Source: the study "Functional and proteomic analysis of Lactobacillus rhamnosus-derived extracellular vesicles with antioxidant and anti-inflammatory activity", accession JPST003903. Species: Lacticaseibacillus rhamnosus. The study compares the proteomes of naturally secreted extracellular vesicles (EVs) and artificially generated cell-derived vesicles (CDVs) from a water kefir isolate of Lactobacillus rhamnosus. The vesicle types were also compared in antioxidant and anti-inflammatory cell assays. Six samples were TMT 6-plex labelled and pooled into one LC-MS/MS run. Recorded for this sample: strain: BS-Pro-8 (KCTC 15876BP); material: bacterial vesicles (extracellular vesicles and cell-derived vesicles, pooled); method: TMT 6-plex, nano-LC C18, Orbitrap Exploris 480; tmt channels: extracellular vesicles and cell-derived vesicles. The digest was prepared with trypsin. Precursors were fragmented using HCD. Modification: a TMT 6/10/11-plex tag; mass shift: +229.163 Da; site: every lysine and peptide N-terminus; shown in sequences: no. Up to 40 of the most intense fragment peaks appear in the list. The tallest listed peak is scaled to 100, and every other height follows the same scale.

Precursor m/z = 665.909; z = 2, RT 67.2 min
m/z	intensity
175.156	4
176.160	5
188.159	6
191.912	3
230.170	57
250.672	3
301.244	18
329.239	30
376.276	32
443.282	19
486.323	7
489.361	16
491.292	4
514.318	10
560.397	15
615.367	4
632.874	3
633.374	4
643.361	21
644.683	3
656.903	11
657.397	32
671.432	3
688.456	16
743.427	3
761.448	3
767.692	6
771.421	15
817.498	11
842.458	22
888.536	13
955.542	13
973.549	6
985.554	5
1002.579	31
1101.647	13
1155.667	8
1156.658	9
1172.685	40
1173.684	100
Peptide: VNAEQALK, 99%
Modifications: only the fixed ones
Monoisotopic mass: 1329.8022 Da
Share of listed intensity explained: 65%
Backbone bonds with an ion: 7 of 7
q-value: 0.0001
Protein match: Phosphoenolpyruvate-protein phosphotransferase (ptsP, A0AAP8LWJ1)
Location: 99-106
Order not fixed by the main ion series: none
Labelled peaks: 230.170 cleaved tag, 301.244 a1, 329.239 b1, 376.276 y1, 443.282 b2, 486.323 a3, 489.361 y2, 514.318 b3, 560.397 y3, 615.367 a4, 643.361 b4, 656.903 parent-H2O 2+, 657.397 parent-NH3 2+, 671.432 y4-NH3, 688.456 y4, 743.427 a5, 771.421 b5, 817.498 y5, 842.458 b6, 888.536 y6, 955.542 b7, 985.554 y7-NH3, 1002.579 y7